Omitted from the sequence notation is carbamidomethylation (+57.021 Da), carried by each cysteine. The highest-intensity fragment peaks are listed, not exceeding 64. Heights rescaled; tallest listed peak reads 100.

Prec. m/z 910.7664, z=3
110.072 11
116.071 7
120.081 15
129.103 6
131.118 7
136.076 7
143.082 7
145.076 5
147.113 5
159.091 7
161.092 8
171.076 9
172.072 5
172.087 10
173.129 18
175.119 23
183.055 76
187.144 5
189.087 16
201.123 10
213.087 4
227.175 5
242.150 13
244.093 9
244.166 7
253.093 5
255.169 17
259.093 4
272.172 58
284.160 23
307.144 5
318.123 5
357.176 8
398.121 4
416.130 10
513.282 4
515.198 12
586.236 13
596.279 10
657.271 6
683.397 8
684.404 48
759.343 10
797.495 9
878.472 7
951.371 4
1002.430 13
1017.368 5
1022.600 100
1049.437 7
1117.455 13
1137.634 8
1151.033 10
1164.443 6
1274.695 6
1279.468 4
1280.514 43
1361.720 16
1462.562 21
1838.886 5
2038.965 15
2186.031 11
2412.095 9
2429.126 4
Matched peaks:
  175.119 y1
  684.404 y6
  797.495 y7
  1022.600 y10
  1137.634 y11
  1274.695 y12
  1361.720 y13
  1838.886 y16
  2038.965 y18
  2186.031 y19
  1151.033 y20²⁺
  2429.126 y21
  189.087 b2
  2412.095 y21-NH3
  171.076 b2-H2O
  284.160 b3-H2O
  161.092 a2
  213.087 internal-DP
  227.175 internal-LL
  242.150 internal-LQ
  244.093 internal-QD
  253.093 internal-HD
  357.176 internal-LQD
  110.072 imm(H)
  120.081 imm(F)
  159.091 imm(W)
ID: STLQDFAEW(diox)CVSHDPGALPGLLER (probable, 85%)
Formula: C119H180N32O40S
Calculated monoisotopic mass: 2729.2755 Da
Precursor mass error: +0.7 ppm
Share of listed intensity explained: 46%
Cleavages seen: 13 of 23
Precursor neutral mass: 2729.277 Da
Residues whose order the peaks leave open: S1-T2, A7-E8, W9-V11, P15-A17, P19-E23

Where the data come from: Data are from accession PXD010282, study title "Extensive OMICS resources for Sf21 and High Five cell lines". Species listed for the study: Spodoptera frugiperda and Trichoplusia ni. Recorded for this sample: strain: Sf21; material: cells; extract: tryptic peptides, high pH reversed-phase prefractionated; method: MaxQuant Andromeda peak list, HCD FTMS. Enzymatic digestion was performed using trypsin. Fragment peaks have been charge-reduced to 1+ wherever their charge could be determined.